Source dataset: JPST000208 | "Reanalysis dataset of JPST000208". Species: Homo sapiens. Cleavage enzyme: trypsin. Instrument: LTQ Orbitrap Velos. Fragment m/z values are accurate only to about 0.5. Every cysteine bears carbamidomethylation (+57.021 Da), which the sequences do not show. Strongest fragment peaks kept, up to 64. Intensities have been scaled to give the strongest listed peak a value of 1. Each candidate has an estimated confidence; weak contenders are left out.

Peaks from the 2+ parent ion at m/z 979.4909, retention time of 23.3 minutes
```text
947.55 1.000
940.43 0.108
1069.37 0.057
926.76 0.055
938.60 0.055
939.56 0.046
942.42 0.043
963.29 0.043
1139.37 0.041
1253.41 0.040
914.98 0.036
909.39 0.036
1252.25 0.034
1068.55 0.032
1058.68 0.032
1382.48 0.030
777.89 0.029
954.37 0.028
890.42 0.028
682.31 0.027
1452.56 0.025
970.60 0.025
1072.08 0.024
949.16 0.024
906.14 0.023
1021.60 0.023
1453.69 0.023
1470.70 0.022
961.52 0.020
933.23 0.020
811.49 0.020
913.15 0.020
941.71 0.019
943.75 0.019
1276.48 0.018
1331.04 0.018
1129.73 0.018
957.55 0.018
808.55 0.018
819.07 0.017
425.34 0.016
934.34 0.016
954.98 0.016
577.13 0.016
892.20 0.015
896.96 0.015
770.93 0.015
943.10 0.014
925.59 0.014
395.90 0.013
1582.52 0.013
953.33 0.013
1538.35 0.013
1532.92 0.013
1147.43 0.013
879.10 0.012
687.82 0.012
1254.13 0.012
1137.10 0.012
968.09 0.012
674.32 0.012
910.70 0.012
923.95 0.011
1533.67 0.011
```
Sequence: M[+15.9949]KTEAELAKEEQEHLR
Posterior probability: 99%
Mods: oxidation on M1
Intensity explained: 13%
Bonds covered: 6 of 15
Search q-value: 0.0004
Taxon: Homo sapiens
Stretches of unproven order: K2-E4, A5-L7, Q12-R16
Ion assignments: 682.31 -> y5; 940.43 -> y7; 1068.55 -> y8; 1139.37 -> y9; 1452.56 -> y12; 906.14 -> y15²⁺; 890.42 -> b8; 970.60 -> p-H2O²⁺; 1453.69 -> y12 iso1